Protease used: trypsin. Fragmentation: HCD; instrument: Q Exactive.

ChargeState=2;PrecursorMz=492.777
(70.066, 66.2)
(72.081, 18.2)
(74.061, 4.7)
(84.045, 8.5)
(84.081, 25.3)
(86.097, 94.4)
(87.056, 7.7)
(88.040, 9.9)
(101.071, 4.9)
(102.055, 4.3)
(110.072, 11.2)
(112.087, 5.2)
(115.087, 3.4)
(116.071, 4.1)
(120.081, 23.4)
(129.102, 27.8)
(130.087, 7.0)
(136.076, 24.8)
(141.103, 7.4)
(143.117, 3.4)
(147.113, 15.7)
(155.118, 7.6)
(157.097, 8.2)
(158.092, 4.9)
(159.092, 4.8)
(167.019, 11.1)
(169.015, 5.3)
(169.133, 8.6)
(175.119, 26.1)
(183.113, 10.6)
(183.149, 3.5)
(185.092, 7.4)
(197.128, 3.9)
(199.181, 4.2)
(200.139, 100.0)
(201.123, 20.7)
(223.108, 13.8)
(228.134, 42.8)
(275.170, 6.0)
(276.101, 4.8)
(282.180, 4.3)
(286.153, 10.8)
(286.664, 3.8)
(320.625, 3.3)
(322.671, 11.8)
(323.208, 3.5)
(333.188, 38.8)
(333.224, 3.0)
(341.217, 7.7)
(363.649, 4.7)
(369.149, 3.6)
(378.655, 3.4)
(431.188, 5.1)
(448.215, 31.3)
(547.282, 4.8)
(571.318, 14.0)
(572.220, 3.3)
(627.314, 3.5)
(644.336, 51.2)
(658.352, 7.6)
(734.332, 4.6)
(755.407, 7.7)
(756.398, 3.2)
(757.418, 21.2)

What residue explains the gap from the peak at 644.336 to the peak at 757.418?
Delta = 113.082; match: leucine or isoleucine (L/I) (residue mass 113.084).

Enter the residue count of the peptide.
Residue count: 9.

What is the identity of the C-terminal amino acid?
It is arginine (R).

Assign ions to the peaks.
mz,ion
70.066,P immonium
72.081,V immonium
74.061,T immonium
86.097,L/I immonium
87.056,a(1)
112.087,R-NH3 immonium
158.092,y(1)-NH3
169.133,int PV-CO
175.119,y(1)
197.128,int PV
200.139,a(2)
228.134,b(2)
322.671,y(6)^2
323.208,b(3)-H2O
333.188,y(3)
341.217,b(3)
431.188,y(4)-NH3
448.215,y(4)
547.282,y(5)
627.314,y(6)-NH3
644.336,y(6)
757.418,y(7)

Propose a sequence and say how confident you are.
NILPVN(deam)GTR (99%)

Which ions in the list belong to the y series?
y1, y3, y4, y5, y6 and y7.

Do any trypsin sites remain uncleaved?
Count: 0.